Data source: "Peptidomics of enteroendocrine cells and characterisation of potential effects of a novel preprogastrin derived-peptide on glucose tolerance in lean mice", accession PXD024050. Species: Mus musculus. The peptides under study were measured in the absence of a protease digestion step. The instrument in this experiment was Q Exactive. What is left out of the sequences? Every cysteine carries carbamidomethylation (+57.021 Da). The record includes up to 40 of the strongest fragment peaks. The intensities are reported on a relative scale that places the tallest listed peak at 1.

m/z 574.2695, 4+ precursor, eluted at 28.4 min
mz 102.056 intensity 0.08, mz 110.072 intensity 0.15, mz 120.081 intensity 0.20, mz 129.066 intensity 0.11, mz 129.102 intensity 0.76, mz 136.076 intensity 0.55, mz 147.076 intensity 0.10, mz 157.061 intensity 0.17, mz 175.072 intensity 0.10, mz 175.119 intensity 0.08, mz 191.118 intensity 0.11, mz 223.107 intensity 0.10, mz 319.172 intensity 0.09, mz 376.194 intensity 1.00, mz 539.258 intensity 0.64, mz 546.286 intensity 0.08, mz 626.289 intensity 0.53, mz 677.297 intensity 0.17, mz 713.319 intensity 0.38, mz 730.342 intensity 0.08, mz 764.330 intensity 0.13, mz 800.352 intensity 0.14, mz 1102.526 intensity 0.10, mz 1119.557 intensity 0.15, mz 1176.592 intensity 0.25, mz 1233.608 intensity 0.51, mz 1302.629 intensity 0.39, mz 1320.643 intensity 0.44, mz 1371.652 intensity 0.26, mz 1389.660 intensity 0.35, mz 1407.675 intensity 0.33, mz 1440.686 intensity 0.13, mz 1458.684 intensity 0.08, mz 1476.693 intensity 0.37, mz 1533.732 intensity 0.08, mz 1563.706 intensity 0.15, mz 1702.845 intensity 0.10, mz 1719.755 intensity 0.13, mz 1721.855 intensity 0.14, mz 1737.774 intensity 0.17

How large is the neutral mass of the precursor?
2293.049 Da. Working: subtract the proton mass 1.00728 from the m/z, then multiply by 4.

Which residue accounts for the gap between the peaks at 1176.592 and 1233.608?
Spacing 57.016 -> glycine (G), residue mass 57.021.

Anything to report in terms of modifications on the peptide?
Modifications to report: none.

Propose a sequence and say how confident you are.
* FAKPRNQGGYGGSSSSSSYGSGR - 0.99

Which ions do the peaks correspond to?
120.08 is F immonium, 136.08 is Y immonium, 147.08 is SS-CO internal, 157.06 is SS-H2O internal, 175.07 is SS internal, 175.12 is y1, 191.12 is a2, 319.17 is y3, 376.19 is y4, 539.26 is y5, 626.29 is y6, 713.32 is y7, 800.35 is y8, 1119.56 is b10, 1176.59 is b11, 1233.61 is b12, 1302.63 is b13-H2O, 1320.64 is b13, 1389.66 is b14-H2O, 1407.68 is b14, 1476.69 is b15-H2O

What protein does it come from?
Heterogeneous nuclear ribonucleoprotein A1 (Hnrnpa1, P49312), residues 296 to 318.